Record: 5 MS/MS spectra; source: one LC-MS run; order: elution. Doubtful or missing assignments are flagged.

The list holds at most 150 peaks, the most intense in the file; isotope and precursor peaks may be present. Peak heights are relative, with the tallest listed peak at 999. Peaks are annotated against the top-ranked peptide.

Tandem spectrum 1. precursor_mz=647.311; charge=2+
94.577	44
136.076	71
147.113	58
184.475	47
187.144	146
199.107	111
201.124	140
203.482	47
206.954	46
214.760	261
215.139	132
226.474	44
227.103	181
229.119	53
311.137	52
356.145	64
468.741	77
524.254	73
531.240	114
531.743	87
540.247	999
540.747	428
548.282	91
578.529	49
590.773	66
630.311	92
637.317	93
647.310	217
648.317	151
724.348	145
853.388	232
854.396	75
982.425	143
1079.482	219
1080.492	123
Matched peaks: 147.113 y1, 637.317 y6, 724.348 y7, 853.388 y8, 982.425 y9, 1079.482 y10, 540.247 y10++, 590.773 y11++, 215.139 b2, 531.240 y10-H2O++, 187.144 a2, 647.310 prec++, 199.107 int(TP), 227.103 int(PE), 356.145 int(PEE), 531.743 y10-H2O++ iso1, 540.747 y10++ iso1, 854.396 y8 iso1, 1080.492 y10 iso1
Peptide: LTPEESSSSTQK
Certainty: secure, 98%
Protein match: Serine/threonine protein kinase (YAK1, A6ZQI8) | Order not shown by the fragments: S7-Q11

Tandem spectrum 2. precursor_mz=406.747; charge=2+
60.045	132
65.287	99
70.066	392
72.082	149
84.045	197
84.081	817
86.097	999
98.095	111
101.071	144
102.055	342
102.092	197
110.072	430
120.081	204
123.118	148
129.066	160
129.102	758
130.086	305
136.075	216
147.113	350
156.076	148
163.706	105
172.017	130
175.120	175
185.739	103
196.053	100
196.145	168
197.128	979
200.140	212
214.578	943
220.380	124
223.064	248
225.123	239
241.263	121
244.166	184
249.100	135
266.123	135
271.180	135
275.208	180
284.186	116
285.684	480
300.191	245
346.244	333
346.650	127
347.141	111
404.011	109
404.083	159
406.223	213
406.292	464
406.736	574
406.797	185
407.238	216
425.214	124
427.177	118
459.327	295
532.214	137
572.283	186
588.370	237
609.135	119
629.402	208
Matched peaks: 147.113 y1, 275.208 y2, 346.244 y3, 459.327 y4, 588.370 y5, 225.123 b2, 129.102 y1-H2O, 130.086 y1-NH3, 285.684 y5-H2O++, 84.045 a1, 197.128 a2, 84.081 immonium K-NH3, 86.097 immonium L/I, 101.071 immonium Q, 102.055 immonium E
Peptide: [Gln->pyro-Glu]-QIEIAKK
Certainty: probable, 85%
Protein match: Coatomer subunit beta (SEC26, P41810) | Order not shown by the fragments: Q1-I2

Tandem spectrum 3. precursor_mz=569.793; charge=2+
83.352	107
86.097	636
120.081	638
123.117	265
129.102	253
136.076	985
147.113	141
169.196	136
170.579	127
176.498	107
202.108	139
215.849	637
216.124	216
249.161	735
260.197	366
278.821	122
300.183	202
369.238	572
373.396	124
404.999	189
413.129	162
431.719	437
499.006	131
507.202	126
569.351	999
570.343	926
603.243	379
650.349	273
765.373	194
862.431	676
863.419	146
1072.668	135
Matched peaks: 147.113 y1, 260.197 y2, 650.349 y5, 765.373 y6, 862.431 y7, 431.719 y7++, 129.102 y1-H2O, 249.161 a2, 603.243 int(PDFQD), 86.097 immonium L/I, 120.081 immonium F, 136.076 immonium Y
Peptide: LYPDFQDIK
Certainty: probable, 90%
Protein match: Accumulates dyads protein 3 (ADY3, Q07732) | Order not shown by the fragments: L1-Y2, F5-D7

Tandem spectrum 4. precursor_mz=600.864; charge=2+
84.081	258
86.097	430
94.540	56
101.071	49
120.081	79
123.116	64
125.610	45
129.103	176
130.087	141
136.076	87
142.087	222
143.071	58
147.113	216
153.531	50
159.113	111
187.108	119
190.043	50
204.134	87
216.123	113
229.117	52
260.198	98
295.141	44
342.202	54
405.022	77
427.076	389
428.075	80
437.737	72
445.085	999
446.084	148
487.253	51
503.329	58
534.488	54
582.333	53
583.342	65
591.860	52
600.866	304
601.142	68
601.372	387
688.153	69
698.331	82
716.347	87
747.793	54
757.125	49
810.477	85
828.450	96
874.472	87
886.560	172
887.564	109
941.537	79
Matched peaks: 147.113 y1, 260.198 y2, 487.253 b4, 828.450 b7, 941.537 b8, 129.103 y1-H2O, 130.087 y1-NH3, 591.860 prec-H2O++, 600.866 prec++, 342.202 int(VIE), 84.081 immonium K-NH3, 86.097 immonium L/I, 601.372 prec++ iso1
Peptide: KDDKVIELLK
Certainty: favoured, 75%

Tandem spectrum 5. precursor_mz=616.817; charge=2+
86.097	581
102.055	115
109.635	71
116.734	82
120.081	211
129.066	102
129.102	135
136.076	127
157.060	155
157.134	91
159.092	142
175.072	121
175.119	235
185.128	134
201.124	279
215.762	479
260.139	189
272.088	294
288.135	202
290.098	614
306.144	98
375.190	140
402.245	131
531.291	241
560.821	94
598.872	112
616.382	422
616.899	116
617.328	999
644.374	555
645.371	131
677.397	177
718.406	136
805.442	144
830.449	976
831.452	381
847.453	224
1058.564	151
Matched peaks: 175.119 y1, 402.245 y3, 531.291 y4, 644.374 y5, 830.449 y6, 1058.564 y8, 175.072 b2, 290.098 b3, 157.060 b2-H2O, 272.088 b3-H2O, 86.097 immonium L/I, 102.055 immonium E, 159.092 immonium W, 831.452 y6 iso1
Peptide: SSDIWLENIR
Certainty: secure, 99%
Protein match: Pre-mRNA-splicing factor 6 (PRP6, P19735) | Order not shown by the fragments: N8-I9

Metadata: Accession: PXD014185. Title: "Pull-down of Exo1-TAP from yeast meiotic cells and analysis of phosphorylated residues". The sample analysed here came from Saccharomyces cerevisiae. Study of how the Cdc5 kinase phosphorylates the nuclease Exo1 during meiotic recombination in budding yeast. TAP-tagged Exo1 was pulled down from synchronous ndt80-deleted meiotic cells after induction of CDC5, and the gel band was analysed to map phosphorylated residues. Sample conditions: strain: VBD2070; material: meiotic cells; genotype: ndt80 deletion, Exo1-TAP, inducible CDC5; treatment: CDC5 induction; time: 8 h 15 min in meiosis (1 h 15 min after CDC5 induction); medium: sporulation medium; extract: Exo1-TAP pull-down, excised gel band. The sample was digested using trypsin. Acquisition details: instrument Q Exactive HF-X, fragmentation HCD.